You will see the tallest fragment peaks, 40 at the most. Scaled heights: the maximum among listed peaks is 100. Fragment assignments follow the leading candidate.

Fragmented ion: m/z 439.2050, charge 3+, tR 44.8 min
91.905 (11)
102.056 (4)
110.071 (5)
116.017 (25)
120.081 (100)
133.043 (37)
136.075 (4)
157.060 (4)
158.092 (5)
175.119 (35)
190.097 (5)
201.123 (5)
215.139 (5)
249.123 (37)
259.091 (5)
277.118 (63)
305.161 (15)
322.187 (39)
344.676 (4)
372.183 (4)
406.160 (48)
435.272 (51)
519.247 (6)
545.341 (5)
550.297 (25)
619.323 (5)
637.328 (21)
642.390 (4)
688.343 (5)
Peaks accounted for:
mz,ion
175.119,y1
322.187,y2
435.272,y3
550.297,y4
637.328,y5
277.118,b2
406.160,b3
519.247,b4
158.092,y1-NH3
305.161,y2-NH3
619.323,y5-H2O
249.123,a2
259.091,int. EE
102.056,immonium E
120.081,immonium F
133.043,immonium C(cam)
Best match: FEELC(cam)SDLFR (99%)
Modifications: carbamidomethylation on C5 | Formula: C58H86N14O19S | Calculated monoisotopic mass: 1314.5914 Da | Error: +1.3 ppm | Bond coverage: 8 of 9 | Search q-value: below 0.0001 | Neutral mass: 1314.593 Da

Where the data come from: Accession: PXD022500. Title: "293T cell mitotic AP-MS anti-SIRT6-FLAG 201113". The sample derives from Homo sapiens. The protein sample was treated with trypsin for digestion. The instrument in this experiment was Q Exactive HF; ions were fragmented by HCD.